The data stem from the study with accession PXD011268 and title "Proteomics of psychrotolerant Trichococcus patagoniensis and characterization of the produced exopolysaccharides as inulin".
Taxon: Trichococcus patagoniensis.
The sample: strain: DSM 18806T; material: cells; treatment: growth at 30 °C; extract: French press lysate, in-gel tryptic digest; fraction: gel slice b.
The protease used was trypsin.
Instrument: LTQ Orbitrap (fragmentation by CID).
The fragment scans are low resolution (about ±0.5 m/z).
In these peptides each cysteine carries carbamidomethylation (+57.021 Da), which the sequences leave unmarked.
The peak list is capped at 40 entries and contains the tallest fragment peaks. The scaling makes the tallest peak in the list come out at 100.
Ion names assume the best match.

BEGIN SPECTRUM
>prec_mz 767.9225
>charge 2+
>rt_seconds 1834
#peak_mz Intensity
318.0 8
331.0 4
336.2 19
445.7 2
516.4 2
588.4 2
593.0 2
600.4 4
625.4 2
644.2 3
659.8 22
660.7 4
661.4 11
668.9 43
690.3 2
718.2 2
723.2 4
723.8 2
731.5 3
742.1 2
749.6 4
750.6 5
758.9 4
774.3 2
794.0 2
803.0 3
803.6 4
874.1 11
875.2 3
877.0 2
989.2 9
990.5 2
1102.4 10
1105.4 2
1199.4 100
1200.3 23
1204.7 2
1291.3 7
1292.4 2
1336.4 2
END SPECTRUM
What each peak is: y11 1199.4; y12++ 668.9; y11 iso1 1200.3; y12-H2O++ 659.8; b3 336.2; y8 874.1; b6 661.4; y10 1102.4; y9 989.2; b3-H2O 318.0; b12 1291.3; prec-H2O++ 758.9; y11++ 600.4; y3 331.0; b6-NH3 644.2; y8 iso1 875.2; b12 iso1 1292.4; y12 1336.4; b10 1105.4; y13++ 718.2
Proposed peptide: VVHPLDAPFEVSPK - 0.99
Theoretical neutral mass: 1533.8191 Da
Error: +7.4 ppm
Backbone bonds with an ion: 9 of 13
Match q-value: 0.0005
Neutral mass: 1533.830 Da